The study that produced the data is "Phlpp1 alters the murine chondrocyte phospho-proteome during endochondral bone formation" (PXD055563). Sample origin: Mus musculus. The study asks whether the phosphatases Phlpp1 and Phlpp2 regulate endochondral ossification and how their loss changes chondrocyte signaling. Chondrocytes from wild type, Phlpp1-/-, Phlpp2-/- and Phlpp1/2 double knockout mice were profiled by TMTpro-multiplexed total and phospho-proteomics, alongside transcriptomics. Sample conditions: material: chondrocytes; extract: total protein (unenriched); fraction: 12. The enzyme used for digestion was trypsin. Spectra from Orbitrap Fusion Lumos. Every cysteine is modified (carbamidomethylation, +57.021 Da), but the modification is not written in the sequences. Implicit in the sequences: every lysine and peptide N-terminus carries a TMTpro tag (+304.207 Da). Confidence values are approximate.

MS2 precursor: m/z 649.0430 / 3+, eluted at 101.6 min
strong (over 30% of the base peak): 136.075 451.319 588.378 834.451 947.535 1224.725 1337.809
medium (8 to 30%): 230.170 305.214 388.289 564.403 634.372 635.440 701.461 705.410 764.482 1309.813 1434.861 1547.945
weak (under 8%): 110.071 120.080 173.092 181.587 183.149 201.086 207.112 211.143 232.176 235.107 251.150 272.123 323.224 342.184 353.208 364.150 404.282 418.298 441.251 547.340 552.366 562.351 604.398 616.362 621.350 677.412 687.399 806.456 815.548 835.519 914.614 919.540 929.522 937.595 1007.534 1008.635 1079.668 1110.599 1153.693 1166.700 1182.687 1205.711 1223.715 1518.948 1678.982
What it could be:
1) LESAELYAEAIK - confident, 99%
Modified residues: only the fixed ones | Molecular formula: C76[13C]14H147N15[15N]4O27 | Mass error: +0.3 ppm | Intensity explained: 52% | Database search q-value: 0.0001 | Organism: Mus musculus | Neutral mass: 1944.107 Da | Residues the ladder does not order: none
Ions assigned: {"451.319": "y1", "564.403": "y2", "635.440": "y3", "764.482": "y4", "835.519": "y5", "418.298": "b1", "547.340": "b2", "634.372": "b3", "705.410": "b4", "834.451": "b5", "947.535": "b6", "1110.599": "b7", "616.362": "b3-H2O", "687.399": "b4-H2O", "929.522": "b6-H2O", "677.412": "a4", "806.456": "a5", "919.540": "a6", "173.092": "internal AE-CO", "201.086": "internal AE", "207.112": "internal YA-CO", "235.107": "internal YA", "272.123": "internal AEA", "364.150": "internal YAE", "136.075": "imm Y", "305.214": "intact tag"}
Probably co-isolated: KEAAASGLPLMVIIHK [z=4] - y2 588.378, y3 701.461, b3 937.595, b4 1008.635, b5 1079.668, b6 1166.700, b7 1223.715